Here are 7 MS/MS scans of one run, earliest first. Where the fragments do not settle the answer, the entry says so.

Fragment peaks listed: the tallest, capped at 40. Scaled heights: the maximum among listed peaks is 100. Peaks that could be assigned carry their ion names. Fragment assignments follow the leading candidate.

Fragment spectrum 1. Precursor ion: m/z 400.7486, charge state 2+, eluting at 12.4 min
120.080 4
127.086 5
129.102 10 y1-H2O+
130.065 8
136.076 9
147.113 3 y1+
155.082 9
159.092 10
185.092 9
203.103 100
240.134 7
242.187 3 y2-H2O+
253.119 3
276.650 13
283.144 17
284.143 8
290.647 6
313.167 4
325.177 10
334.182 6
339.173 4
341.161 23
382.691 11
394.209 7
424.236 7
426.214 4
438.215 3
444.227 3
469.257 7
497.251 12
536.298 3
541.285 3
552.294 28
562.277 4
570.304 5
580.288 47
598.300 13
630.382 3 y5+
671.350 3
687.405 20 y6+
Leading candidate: LGQELIK
Probability: 0.60
Not ruled out: other (0.40)

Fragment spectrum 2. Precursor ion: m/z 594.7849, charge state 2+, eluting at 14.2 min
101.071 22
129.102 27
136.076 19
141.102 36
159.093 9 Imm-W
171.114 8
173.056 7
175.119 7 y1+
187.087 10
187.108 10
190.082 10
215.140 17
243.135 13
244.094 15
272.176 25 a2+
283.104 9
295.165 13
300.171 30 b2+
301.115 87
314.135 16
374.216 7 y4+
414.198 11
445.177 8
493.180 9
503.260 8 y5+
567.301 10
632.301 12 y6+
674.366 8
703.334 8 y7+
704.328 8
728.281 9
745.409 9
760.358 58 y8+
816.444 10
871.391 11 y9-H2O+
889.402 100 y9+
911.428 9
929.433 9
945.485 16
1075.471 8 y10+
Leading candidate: LWEGAEEAGAR
Probability: 0.99
Not ruled out: none
Monoisotopic mass: 1187.5571 Da
Source protein: 3'-5' exoribonuclease (SAMN02745218_01633, A0A1M4ZL02)
Order taken from the database: A8-A10

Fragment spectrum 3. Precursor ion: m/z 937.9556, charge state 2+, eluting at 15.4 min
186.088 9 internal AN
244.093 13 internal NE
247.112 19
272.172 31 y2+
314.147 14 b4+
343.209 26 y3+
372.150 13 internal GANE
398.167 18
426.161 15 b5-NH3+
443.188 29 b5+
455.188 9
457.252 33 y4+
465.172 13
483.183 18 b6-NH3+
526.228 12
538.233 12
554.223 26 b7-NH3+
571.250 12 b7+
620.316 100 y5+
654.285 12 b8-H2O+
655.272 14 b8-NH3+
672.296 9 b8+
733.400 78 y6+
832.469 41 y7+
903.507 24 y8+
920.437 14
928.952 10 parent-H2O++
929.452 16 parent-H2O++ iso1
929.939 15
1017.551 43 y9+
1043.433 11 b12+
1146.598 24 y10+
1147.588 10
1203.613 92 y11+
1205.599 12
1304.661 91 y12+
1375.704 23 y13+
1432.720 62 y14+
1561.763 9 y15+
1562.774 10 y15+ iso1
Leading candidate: AGANEGATGENAVIYNAPR
Probability: 0.99
Not ruled out: none
Monoisotopic mass: 1873.8919 Da
Source protein: DUF3842 family protein (SAMN02745219_00357, A0A1M6B9I2)
Order taken from the database: A1-N4, P18-R19

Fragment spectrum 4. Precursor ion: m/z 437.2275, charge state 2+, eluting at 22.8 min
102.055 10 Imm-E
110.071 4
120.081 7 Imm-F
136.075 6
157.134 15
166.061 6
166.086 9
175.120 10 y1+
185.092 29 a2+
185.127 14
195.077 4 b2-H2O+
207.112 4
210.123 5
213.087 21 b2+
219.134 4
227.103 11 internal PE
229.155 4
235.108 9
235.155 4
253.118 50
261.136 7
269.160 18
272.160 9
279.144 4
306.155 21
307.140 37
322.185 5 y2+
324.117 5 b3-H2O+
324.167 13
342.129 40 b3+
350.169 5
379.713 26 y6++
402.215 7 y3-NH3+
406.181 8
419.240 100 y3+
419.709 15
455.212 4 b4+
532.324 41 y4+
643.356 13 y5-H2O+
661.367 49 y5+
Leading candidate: DPELPFR
Probability: 0.98
Not ruled out: none
Monoisotopic mass: 872.4392 Da
Source protein: Anaerobic ribonucleoside-triphosphate reductase-activating protein (SAMN02745218_01763, A0A1M5A1U4)
Order taken from the database: none

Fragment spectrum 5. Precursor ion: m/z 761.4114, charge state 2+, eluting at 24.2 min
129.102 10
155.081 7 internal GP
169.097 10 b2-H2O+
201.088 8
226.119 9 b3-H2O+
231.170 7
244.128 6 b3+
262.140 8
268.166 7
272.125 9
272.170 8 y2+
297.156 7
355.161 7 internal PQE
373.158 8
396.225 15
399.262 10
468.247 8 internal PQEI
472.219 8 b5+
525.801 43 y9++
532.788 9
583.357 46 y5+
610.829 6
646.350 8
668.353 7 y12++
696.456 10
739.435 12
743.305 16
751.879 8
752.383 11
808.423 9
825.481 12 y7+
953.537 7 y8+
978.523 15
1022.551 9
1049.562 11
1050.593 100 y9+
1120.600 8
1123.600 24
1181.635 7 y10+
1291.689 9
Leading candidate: VSGPMPQEIPLTPR
Probability: 0.99
Not ruled out: none
Monoisotopic mass: 1520.8021 Da
Order taken from the database: V1-S2, E8-I9, P10-T12, P13-R14

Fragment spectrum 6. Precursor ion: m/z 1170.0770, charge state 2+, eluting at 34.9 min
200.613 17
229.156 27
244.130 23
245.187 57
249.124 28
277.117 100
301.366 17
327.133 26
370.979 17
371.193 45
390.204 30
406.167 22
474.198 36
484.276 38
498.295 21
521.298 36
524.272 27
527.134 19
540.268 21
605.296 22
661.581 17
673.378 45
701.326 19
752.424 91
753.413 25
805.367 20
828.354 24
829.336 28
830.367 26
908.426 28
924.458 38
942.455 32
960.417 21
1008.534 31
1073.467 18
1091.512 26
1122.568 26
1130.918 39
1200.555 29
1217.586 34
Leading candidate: unidentified

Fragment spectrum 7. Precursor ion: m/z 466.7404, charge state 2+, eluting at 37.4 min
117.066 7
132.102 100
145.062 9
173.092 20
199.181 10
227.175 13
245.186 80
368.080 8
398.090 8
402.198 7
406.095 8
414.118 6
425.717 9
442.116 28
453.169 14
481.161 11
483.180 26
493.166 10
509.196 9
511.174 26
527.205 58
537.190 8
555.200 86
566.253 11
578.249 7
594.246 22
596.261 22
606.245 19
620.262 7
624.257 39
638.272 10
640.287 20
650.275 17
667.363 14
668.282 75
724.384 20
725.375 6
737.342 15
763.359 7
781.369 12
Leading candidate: unidentified

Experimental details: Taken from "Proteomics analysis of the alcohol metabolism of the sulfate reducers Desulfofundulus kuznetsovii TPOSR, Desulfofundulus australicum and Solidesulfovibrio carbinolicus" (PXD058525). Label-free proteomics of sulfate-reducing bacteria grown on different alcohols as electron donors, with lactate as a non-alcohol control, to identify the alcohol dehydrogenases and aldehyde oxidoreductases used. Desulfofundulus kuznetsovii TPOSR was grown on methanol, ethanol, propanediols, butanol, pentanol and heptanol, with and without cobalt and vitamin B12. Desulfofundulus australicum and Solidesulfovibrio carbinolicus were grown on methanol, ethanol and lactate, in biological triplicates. Conditions of this sample: organism: Desulfofundulus kuznetsovii; strain: TPOSR; material: cells; genotype: wild type; treatment: electron donor: lactate (control); dose: 20 mM; time: mid-exponential phase; setting: 55 °C. The proteins were cleaved with trypsin. Spectra from Orbitrap Exploris 480, fragmentation method HCD.